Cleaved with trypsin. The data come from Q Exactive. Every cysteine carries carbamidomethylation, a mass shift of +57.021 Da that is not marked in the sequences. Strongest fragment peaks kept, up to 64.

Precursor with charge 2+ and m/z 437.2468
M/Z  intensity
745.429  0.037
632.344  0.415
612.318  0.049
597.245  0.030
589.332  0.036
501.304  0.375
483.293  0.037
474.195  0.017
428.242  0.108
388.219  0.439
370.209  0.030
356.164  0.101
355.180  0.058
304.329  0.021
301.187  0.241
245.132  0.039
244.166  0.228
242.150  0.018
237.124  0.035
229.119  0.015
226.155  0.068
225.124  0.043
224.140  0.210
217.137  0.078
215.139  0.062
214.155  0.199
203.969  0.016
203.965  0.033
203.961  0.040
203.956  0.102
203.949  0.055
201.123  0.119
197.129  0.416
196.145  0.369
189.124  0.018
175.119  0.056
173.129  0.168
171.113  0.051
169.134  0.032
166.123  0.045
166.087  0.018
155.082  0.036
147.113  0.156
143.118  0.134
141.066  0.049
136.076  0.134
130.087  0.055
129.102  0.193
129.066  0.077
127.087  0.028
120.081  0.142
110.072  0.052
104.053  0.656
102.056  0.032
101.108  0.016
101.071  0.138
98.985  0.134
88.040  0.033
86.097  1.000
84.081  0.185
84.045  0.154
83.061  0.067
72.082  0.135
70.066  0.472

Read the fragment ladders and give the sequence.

Precursor at m/z 437.2468 and 2+, hence neutral mass 872.479 Da.

Start at 19.018 (water plus a proton) and follow the y series from the C-terminus:
y1 147.113: +128.095 = K
y2 244.166: +97.053 = P
y3 301.187: +57.021 = G
y4 388.219: +87.032 = S
y5 501.304: +113.085 = L/I
y6 632.344: +131.040 = M
y7 745.429: +113.085 = L/I
Last y -> MH+ (whole peptide): 128.06 = Q

The peptide QLMLSGPK is the match, with a theoretical mass of 872.479 Da. The steps do not tell L from I, so the letters chosen there are not shown by the ladders.

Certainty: 99%
Labelled peaks:
- 70.066: imm. P
- 84.045: imm. Q-NH3
- 84.081: imm. K-NH3
- 86.097: imm. L/I
- 101.071: a1
- 101.108: imm. K
- 104.053: imm. M
- 127.087: internal GP-CO
- 129.102: y1-H2O
- 130.087: y1-NH3
- 147.113: y1
- 155.082: internal GP
- 173.129: internal LS-CO
- 201.123: internal LS
- 214.155: a2
- 217.137: internal LM-CO
- 224.140: b2-H2O
- 225.124: b2-NH3
- 226.155: y2-H2O
- 242.150: b2
- 244.166: y2
- 245.132: internal LM
- 301.187: y3
- 355.180: b3-H2O
- 356.164: b3-NH3
- 370.209: y4-H2O
- 388.219: y4
- 428.242: precursor-H2O²⁺
- 483.293: y5-H2O
- 501.304: y5
- 612.318: b6-H2O
- 632.344: y6
- 745.429: y7